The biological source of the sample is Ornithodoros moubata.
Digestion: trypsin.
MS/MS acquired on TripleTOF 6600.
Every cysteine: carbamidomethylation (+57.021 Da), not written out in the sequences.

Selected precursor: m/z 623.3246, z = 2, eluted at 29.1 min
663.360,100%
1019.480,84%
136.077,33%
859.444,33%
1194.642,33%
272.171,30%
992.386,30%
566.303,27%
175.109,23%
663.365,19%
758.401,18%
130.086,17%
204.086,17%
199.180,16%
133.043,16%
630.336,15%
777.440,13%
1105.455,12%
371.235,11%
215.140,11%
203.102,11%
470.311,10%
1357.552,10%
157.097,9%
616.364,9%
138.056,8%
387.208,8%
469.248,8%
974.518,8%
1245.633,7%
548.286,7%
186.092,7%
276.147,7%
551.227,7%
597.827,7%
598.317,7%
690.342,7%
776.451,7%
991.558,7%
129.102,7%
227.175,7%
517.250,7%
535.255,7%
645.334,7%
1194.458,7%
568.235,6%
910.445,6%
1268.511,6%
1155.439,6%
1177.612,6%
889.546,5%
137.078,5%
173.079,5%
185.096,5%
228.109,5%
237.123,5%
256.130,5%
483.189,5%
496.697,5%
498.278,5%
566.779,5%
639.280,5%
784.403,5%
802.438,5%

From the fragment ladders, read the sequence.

Neutral precursor mass: 1244.635 Da, from m/z 623.3246 at charge 2+.

y series, C-terminal end first, starting from the mass of water plus a proton (19.018):
y2 272.171: +253.153 = a gap (could be P + R, in either order)
y3 371.235: +99.064 = V
y4 470.311: +99.076 = V
y5 630.336: +160.025 = C(+57.02)
y6 758.401: +128.065 = Q
y7 859.444: +101.043 = T
y8 1019.480: +160.036 = C(+57.02)
Subtracting the last y ion from MH+: 226.16 = a gap consistent with L/I + L/I

The b-ion series, read from the N-terminus, with a start of 1.007 (one proton):
b2 227.175: +226.168 = a gap consistent with L/I + L/I
b3 387.208: +160.033 = C(+57.02)

Sequence with mass gaps: {226.168}CTQCVV{253.153}.

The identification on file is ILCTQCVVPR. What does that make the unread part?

Gap 226.168 -> IL (226.168)
Gap 253.153 -> PR (253.154)
The peptide's calculated mass is 1244.637 Da.

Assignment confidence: 0.99
Ions assigned:
1019.48,y(8)
859.44,y(7)
272.17,y(2)
758.40,y(6)
199.18,a(2)
133.04,Imm-C(cam)
630.34,y(5)
371.24,y(3)
470.31,y(4)
387.21,b(3)
227.18,b(2)
566.78,y(9)^2